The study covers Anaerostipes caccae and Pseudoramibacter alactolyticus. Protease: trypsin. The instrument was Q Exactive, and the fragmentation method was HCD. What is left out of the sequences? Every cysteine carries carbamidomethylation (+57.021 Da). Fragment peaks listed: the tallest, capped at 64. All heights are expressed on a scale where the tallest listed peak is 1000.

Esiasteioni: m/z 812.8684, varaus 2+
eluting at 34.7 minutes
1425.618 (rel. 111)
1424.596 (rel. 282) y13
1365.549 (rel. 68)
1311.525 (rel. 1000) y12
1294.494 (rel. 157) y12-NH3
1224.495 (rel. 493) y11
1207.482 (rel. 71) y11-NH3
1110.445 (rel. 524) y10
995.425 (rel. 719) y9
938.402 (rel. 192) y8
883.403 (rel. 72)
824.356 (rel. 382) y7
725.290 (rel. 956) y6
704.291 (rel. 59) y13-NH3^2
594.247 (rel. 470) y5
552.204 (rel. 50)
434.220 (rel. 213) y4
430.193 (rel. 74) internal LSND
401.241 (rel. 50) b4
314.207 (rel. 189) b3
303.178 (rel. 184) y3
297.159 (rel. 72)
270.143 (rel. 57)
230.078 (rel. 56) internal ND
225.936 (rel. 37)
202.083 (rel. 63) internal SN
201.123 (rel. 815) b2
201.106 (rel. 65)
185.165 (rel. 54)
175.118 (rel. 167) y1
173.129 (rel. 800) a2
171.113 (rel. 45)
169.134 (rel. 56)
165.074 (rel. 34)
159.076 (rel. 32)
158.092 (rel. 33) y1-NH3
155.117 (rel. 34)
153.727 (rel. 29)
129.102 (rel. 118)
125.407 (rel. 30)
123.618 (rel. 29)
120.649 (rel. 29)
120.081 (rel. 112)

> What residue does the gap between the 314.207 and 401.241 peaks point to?
The separation is 87.034, consistent with serine (S) at residue mass 87.032.

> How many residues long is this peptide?
The peptide is 15 residues long.

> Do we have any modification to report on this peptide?
None.

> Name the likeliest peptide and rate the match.
- SILSNDGNVMCMGAR - 99%

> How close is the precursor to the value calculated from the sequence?
The error is +3.4 ppm relative to the theoretical m/z of 812.8656.

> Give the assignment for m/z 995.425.
The ion y9 accounts for m/z 995.425: the last 9 residues (GNVMCMGAR), charge 1+.